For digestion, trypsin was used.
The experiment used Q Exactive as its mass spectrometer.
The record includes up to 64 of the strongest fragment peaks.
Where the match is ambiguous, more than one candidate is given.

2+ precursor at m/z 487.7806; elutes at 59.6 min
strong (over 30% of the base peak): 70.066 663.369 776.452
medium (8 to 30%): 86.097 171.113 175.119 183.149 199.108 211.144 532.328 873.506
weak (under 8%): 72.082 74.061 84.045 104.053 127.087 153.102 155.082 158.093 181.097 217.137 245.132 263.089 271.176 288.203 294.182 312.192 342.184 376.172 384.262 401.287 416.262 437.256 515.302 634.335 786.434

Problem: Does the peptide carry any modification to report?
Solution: No, none.

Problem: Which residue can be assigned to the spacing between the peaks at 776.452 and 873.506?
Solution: The gap comes to 97.054. The residue that fits is proline (P), residue mass 97.053.

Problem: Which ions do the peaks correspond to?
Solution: {"y1": 175.119, "y2": 288.203, "y3": 401.287, "y4": 532.328, "y5": 663.369, "y6": 776.452, "y7": 873.506, "y7++": 437.256, "b2": 199.108, "b3": 312.192, "y1-NH3": 158.093, "y2-NH3": 271.176, "y3-NH3": 384.262, "y4-NH3": 515.302, "b2-H2O": 181.097, "b3-H2O": 294.182, "a1": 74.061, "a2": 171.113, "internal PI-CO": 183.149, "internal PI": 211.144, "internal IM-CO": 217.137, "internal IM": 245.132, "internal MM": 263.089, "internal PIM": 342.184, "internal IMM": 376.172, "immonium P": 70.066, "immonium L/I": 86.097, "immonium M": 104.053}

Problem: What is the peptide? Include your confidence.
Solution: TPIMMLLR
Assignment confidence: high